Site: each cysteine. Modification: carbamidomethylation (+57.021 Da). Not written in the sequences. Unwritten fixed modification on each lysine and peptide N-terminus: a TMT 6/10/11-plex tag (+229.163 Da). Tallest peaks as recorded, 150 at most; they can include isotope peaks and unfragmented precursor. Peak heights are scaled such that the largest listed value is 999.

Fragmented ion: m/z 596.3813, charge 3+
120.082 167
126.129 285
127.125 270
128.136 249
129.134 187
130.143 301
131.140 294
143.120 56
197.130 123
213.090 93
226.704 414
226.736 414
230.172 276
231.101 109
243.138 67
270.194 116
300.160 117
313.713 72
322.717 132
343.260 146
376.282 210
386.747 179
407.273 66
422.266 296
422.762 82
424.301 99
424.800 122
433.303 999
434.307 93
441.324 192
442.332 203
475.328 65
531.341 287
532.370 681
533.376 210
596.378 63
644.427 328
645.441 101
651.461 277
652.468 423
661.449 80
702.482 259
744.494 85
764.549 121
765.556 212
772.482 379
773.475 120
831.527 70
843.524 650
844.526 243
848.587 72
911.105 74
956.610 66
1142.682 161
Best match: LSTLQALEGIVGK
Conf.: 0.99
Lower-ranked matches: none
Theoretical neutral mass: 1786.0970 Da; Error: +14.0 ppm; Cleavages seen: 11 of 12; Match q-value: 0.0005; Measured neutral mass: 1786.122 Da; Order not fixed by the main ion series: S2-T3
Fragment ions: 433.303 [y2], 532.370 [y3], 843.524 [b6], 772.482 [b5], 644.427 [b4], 130.143 [tag reporter], 131.140 [tag reporter], 531.341 [b3], 126.129 [tag reporter], 230.172 [tag ion], 127.125 [tag reporter], 702.482 [y5], 128.136 [tag reporter], 844.526 [b6 13C], 376.282 [y1], 533.376 [y3 13C], 129.134 [tag reporter], 1142.682 [b9], 343.260 [b1], 773.475 [b5 13C], 300.160 [int. LEG], 645.441 [b4 13C], 434.307 [y2 13C], 744.494 [a5], 831.527 [y6], 243.138 [int. LE], 956.610 [b7], 596.378 [prec+++]

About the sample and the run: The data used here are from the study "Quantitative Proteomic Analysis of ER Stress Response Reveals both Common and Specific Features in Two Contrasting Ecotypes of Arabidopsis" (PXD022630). Species: Arabidopsis thaliana. Conditions of this sample: material: whole seedlings. Digestion enzyme: trypsin. Precursors were fragmented using HCD; instrument: Q Exactive.